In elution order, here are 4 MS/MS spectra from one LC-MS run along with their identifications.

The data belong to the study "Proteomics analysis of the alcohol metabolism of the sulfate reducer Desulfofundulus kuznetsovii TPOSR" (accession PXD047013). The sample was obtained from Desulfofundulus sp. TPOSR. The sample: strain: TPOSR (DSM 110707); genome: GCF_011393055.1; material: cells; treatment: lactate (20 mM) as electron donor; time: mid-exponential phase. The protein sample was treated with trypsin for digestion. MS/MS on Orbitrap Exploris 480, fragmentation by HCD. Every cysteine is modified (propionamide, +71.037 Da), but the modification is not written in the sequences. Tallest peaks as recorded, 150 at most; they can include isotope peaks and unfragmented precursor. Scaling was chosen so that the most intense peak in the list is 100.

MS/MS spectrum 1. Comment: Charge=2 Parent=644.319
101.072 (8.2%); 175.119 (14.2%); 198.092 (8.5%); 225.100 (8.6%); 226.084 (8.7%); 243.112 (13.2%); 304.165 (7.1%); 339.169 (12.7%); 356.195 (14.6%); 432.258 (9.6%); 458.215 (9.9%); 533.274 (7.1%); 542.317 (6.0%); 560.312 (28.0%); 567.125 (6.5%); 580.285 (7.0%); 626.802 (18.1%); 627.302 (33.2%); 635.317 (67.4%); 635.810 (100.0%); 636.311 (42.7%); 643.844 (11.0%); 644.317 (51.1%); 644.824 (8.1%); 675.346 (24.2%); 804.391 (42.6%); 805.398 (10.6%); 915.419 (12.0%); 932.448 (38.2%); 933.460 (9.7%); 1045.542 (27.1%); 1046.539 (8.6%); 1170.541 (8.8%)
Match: QNLQEDQKER
ID confidence: 0.99
Fragment assignments: precursor-NH3 2+ (635.810) | precursor-H2O 2+ (635.317) | precursor 2+ (644.317) | precursor-NH3 2+ M+1 (636.311) | y6 (804.391) | y7 (932.448) | y4 (560.312) | y8 (1045.542) | y5 (675.346) | b3 (356.195) | y1 (175.119) | b2 (243.112) | b3-NH3 (339.169) | y7-NH3 (915.419) | y6 M+1 (805.398) | y7-NH3 2+ (458.215) | y3 (432.258) | b2-NH3 (226.084) | y8 M+1 (1046.539) | b2-H2O (225.100) | a1 (101.072) | precursor 2+ M+1 (644.824) | y2 (304.165) | y9 2+ (580.285) | y4-H2O (542.317)

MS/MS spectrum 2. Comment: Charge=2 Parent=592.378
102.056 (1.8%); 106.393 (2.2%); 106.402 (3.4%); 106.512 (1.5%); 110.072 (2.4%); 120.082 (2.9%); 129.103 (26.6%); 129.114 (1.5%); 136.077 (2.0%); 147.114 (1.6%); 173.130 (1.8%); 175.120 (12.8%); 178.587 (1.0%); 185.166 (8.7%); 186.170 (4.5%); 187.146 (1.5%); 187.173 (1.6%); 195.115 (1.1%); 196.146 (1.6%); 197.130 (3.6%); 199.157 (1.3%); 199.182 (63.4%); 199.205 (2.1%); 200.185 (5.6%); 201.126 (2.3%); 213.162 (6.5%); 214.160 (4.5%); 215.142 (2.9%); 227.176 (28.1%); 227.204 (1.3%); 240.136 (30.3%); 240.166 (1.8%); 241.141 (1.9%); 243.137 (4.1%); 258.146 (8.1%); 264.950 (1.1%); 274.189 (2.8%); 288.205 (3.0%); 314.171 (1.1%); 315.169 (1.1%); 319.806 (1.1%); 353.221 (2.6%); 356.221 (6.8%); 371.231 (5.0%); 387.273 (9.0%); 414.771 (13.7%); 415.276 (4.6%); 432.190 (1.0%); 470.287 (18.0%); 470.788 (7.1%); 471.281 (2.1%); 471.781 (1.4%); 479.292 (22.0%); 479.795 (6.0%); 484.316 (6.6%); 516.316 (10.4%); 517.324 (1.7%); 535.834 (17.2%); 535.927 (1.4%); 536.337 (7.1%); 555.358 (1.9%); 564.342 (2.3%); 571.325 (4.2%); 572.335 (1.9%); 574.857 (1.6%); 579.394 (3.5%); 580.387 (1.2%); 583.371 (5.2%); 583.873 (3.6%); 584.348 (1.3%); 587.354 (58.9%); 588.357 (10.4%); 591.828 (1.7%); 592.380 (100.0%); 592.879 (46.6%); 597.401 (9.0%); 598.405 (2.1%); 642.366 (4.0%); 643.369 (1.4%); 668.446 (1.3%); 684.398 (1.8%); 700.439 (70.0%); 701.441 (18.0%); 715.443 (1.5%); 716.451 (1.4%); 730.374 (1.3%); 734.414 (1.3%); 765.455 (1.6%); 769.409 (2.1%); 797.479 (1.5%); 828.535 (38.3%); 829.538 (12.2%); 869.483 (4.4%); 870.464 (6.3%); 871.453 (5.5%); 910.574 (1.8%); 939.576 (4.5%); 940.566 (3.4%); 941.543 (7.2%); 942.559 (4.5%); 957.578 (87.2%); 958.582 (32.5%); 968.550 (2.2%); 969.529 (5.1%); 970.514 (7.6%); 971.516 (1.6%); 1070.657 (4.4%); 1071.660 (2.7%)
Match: LIEKIAELVR
ID confidence: 0.99
Fragment assignments: precursor 2+ (592.380) | y8 (957.578) | y6 (700.439) | a2 (199.182) | y5 (587.354) | precursor 2+ M+1 (592.879) | y7 (828.535) | y8 M+1 (958.582) | int EK-H2O (240.136) | b2 (227.176) | y8 2+ (479.292) | y6 M+1 (701.441) | y8-H2O 2+ (470.287) | y9 2+ (535.834) | y7 2+ (414.771) | y1 (175.120) | y7 M+1 (829.538) | y4 (516.316) | y5 M+1 (588.357) | b5 (597.401) | y3 (387.273) | int LV-CO (185.166) | int EK (258.146) | y8-H2O 2+ M+1 (470.788) | y9 2+ M+1 (536.337) | b3 (356.221) | b4 (484.316) | int LV (213.162) | y8 2+ M+1 (479.795) | a2 M+1 (200.185) | precursor-H2O 2+ (583.371) | int IEK (371.231) | y7 2+ M+1 (415.276) | y8-H2O (939.576) | y9 (1070.657) | int IE (243.137) | precursor-H2O 2+ M+1 (583.873) | b5-H2O (579.394) | int IE-CO (215.142) | y2 (274.189) | y9 M+1 (1071.660) | int IEK-H2O (353.221) | b5 M+1 (598.405) | int EK-H2O M+1 (241.141) | E immonium (102.056) | b8 (910.574) | y4 M+1 (517.324) | R immonium (129.114) | b7 (797.479) | int IAE (314.171)

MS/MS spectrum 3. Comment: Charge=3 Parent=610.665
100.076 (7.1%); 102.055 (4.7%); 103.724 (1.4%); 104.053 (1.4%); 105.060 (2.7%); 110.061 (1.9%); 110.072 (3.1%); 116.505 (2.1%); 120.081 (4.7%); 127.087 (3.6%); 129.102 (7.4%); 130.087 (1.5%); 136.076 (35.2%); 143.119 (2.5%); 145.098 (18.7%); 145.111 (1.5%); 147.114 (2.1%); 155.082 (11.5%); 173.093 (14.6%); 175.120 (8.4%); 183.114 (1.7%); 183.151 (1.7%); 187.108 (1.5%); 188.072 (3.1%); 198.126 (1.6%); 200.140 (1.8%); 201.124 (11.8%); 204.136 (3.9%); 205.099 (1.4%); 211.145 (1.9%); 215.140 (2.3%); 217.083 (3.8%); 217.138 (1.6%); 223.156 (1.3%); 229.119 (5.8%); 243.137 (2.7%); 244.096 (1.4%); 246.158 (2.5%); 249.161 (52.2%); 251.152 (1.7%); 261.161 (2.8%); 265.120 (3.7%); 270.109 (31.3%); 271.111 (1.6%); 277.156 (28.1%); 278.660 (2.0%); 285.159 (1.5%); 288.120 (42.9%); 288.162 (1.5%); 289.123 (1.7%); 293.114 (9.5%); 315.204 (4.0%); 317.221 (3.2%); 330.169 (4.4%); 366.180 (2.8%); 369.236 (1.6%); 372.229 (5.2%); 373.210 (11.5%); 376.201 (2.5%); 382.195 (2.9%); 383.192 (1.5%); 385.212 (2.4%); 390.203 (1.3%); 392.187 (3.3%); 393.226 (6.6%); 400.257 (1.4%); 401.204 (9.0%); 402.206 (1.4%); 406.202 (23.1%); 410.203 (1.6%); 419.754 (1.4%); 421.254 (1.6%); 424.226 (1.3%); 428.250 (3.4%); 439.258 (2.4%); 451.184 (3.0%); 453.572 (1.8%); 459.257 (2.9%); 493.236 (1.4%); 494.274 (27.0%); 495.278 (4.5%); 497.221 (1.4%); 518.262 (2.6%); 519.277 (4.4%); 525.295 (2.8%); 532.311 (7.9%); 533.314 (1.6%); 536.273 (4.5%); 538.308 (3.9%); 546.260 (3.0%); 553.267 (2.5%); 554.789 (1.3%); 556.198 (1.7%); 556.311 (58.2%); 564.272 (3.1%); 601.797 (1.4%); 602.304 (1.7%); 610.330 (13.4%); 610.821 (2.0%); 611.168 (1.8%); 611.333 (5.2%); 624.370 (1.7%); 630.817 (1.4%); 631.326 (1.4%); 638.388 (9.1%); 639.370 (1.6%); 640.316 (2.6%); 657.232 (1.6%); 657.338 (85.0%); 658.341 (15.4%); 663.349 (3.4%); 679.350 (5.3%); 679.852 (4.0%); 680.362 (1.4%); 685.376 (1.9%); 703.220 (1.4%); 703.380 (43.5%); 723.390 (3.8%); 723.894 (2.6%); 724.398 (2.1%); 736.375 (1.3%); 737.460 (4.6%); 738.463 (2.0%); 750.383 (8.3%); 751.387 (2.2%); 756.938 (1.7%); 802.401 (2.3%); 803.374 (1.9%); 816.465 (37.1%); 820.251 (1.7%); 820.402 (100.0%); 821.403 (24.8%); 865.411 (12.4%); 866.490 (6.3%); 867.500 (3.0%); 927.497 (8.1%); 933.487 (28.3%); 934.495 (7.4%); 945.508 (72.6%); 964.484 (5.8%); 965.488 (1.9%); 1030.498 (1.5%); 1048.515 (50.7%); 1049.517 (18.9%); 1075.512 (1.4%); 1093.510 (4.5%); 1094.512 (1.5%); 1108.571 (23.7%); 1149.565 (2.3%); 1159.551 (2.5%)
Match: AKDIPLVEVDSMSQLGK
ID confidence: 0.90
Fragment assignments: y8 (865.411) | b6 (638.388) | y7 (750.383) | y5 (532.311) | y1-H2O (129.102) | b8 (866.490) | y9 (964.484) | E immonium (102.055) | b7 (737.460) | y10 (1093.510) | y2 (204.136) | y6 (663.349) | b4 (428.250) | y3 (317.221) | b8 M+1 (867.500) | b5 (525.295) | y7 M+1 (751.387) | y1 (147.114) | b7 M+1 (738.463) | y9 M+1 (965.488) | b2 (200.140) | b2-NH3 (183.114) | y5 M+1 (533.314) | b7 2+ (369.236) | y1-NH3 (130.087) | y2-NH3 (187.108) | y10 M+1 (1094.512) | y10-H2O (1075.512) | a4 (400.257) | M immonium (104.053)
Further peaks fit a co-eluting peptide: ATDLYYTFAR (2+), giving b2 (173.093) | y1 (175.120) | y2 (246.158) | b3 (288.120) | y3 (393.226) | b4 (401.204) | y4 (494.274) | b5 (564.272) | y5 (657.338) | y6 (820.402) | y7 (933.487) | y8 (1048.515) | y9 (1149.565)

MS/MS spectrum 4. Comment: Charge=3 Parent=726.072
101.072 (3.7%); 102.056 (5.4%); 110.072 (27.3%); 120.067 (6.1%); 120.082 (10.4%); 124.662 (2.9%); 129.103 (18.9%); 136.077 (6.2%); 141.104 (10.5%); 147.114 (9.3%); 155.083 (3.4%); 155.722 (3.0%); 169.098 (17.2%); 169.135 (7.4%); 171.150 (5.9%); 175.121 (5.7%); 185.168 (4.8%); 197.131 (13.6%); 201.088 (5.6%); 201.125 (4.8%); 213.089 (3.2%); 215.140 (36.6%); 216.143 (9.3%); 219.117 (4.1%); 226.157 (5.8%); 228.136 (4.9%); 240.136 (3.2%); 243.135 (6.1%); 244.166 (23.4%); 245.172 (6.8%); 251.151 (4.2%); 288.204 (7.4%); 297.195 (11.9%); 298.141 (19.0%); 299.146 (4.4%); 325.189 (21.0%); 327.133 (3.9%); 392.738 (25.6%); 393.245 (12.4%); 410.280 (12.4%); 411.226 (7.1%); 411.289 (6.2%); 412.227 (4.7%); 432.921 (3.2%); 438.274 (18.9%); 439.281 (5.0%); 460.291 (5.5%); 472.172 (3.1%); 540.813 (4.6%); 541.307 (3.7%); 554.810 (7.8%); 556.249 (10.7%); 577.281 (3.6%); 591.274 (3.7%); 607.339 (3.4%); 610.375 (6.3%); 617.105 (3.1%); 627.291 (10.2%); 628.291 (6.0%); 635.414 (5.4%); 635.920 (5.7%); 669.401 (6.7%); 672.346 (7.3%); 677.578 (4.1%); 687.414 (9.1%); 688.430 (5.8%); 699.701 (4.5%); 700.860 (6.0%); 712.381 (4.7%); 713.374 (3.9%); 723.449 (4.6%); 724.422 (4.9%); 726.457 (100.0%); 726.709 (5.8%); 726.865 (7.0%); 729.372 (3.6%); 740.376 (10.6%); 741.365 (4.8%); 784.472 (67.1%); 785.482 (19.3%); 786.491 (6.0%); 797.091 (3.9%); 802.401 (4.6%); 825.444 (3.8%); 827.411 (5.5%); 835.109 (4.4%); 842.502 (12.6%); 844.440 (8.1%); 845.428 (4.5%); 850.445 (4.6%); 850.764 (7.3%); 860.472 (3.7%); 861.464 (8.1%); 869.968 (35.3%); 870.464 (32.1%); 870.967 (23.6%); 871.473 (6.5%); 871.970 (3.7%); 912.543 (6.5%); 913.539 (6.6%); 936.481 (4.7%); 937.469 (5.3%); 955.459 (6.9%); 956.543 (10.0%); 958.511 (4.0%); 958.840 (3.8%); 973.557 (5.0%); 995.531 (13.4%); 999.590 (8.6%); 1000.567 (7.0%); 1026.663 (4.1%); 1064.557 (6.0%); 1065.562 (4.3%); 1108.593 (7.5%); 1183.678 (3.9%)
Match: AGPVIPPTMEALSQPGGIATLR
ID confidence: 0.90
Fragment assignments: y8 (784.472) | y17 2+ (869.968) | y17 2+ M+1 (870.464) | y8 2+ (392.738) | y17 2+ M+2 (870.967) | b4 (325.189) | y8 M+1 (785.482) | b5 (438.274) | a5 (410.280) | a4 (297.195) | int PPTME (556.249) | y7 (687.414) | y17-NH3 2+ (861.464) | y2 (288.204) | y7-H2O (669.401) | y9 M+1 (913.539) | y9 (912.543) | y17 2+ M+3 (871.473) | b11 (1064.557) | y8 M+2 (786.491) | y1 (175.121) | y4 (460.291) | E immonium (102.056) | b5 M+1 (439.281) | int GGI (228.136) | b11 M+1 (1065.562) | y12 (1183.678) | y14-H2O 2+ (713.374) | a2 (101.072)